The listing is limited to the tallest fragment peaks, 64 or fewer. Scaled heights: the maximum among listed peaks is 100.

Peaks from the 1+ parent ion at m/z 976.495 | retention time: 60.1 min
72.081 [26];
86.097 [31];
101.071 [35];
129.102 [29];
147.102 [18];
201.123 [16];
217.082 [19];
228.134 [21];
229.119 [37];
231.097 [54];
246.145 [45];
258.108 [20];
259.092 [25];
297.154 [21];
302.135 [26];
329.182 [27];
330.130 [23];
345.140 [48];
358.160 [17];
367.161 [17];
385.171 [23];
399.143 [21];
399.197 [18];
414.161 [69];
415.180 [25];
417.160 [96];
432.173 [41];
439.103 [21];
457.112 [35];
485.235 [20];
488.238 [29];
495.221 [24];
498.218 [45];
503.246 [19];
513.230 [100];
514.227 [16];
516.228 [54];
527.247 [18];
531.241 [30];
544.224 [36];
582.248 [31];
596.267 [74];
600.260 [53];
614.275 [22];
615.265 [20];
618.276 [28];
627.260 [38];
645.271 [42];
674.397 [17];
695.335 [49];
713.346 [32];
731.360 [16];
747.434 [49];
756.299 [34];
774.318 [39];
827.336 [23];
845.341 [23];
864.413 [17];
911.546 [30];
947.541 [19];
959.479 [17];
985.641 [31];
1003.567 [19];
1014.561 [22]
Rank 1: SEQSVSIQV
ID confidence: high, 99%
Matched intensity: 31%
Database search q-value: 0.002
Taxon: Homo sapiens
Precursor neutral mass: 975.488 Da
Labelled peaks: 246.145 (y2) | 217.082 (b2) | 345.140 (b3) | 432.173 (b4) | 531.241 (b5) | 618.276 (b6) | 731.360 (b7) | 228.134 (y2-H2O) | 414.161 (b4-H2O) | 513.230 (b5-H2O) | 600.260 (b6-H2O) | 713.346 (b7-H2O) | 503.246 (a5) | 329.182 (internal SIQ) | 72.081 (immonium V) | 86.097 (immonium L/I) | 101.071 (immonium Q)
Further peaks fit a co-eluting peptide: TEADVEEAL [z=1] - 231.097 (b2) | 302.135 (b3) | 417.160 (b4) | 516.228 (b5) | 645.271 (b6) | 774.318 (b7)

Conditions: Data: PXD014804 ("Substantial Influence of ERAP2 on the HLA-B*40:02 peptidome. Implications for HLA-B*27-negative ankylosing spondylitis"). This one is from Homo sapiens. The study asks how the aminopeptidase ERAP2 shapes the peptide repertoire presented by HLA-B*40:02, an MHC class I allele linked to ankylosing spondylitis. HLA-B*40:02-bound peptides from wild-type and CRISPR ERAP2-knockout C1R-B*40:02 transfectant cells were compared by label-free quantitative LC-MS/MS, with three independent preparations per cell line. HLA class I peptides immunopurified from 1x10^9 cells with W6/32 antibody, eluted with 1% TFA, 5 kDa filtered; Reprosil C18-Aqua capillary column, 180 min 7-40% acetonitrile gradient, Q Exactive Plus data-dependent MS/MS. Experimental condition: strain: HMy2.C1R transfected with HLA-B*40:02; material: B lymphoblastoid cells; extract: HLA class I-bound peptides (W6/32 immunoaffinity, acid elution). Keep in mind that nobody digested this sample with a protease before measuring it. Note that fragmentation was by HCD.